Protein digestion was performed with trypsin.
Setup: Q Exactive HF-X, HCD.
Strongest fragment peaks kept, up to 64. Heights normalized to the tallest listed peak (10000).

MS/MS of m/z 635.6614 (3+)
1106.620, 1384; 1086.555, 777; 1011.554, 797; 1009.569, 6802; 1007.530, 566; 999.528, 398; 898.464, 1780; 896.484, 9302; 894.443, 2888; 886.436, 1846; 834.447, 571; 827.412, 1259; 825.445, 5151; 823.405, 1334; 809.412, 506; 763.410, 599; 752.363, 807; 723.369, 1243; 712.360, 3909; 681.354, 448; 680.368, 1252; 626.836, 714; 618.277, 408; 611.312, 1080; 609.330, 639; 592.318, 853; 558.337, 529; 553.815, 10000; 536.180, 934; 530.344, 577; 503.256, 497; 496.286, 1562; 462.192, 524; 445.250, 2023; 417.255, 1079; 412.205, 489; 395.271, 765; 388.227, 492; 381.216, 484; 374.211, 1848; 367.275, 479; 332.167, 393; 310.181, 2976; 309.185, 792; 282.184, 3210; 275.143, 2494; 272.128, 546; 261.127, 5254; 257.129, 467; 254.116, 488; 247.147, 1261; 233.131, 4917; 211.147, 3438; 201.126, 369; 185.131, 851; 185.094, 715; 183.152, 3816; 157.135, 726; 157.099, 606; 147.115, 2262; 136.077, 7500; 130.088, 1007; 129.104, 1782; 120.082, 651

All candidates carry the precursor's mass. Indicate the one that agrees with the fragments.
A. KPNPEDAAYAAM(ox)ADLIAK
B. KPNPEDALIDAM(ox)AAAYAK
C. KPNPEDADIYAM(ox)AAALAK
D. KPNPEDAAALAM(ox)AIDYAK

D, KPNPEDAAALAM(ox)AIDYAK. For the b and y ions, the match counts are 4 for A, 3 for B, 2 for C and 10 for D.

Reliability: very high
Assigned peaks:
- 136.077: imm Y
- 894.443: b9
- 275.143: b5-NH3²⁺
- 147.115: y1
- 129.104: y1-H2O
- 823.405: b8
- 827.412: y7
- 680.368: y6
- 130.088: y1-NH3
- 752.363: b7
- 609.330: y5
- 763.410: y7-CH4SO
- 834.447: y8-CH4SO
- 1007.530: b10
- 412.205: b8²⁺
- 381.216: y3
- 332.167: b6-H2O²⁺
- 201.126: y2-NH3